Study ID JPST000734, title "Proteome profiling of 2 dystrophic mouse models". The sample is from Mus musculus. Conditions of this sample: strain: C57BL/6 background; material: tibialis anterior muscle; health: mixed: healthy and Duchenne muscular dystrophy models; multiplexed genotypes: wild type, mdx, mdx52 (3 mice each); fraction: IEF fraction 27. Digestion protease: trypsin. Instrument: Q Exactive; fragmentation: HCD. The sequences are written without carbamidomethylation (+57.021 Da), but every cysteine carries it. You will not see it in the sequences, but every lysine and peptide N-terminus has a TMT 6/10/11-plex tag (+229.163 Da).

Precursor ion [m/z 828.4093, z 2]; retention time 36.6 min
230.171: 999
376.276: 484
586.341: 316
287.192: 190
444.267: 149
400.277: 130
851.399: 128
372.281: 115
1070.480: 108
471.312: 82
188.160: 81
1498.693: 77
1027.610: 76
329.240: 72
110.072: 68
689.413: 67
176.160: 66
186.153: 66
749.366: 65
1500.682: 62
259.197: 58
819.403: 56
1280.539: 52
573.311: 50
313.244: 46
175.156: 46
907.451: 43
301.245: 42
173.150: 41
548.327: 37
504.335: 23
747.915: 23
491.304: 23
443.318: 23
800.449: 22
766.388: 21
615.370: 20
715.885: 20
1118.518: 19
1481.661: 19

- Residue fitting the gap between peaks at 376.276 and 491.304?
  With a residue mass of 115.027, aspartate (D) matches the gap of 115.028.

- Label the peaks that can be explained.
  376.276 [y1], 491.304 [y2], 548.327 [y3], 766.388 [y4], 1070.480 [y7], 287.192 [b1], 400.277 [b2], 471.312 [b3], 586.341 [b4], 1280.539 [b10], 749.366 [y4-17], 259.197 [a1], 372.281 [a2], 443.318 [a3], 819.403 [prec-18^2], 230.171 [whole tag]

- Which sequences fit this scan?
  - GLADSGCW(diox)GDK | good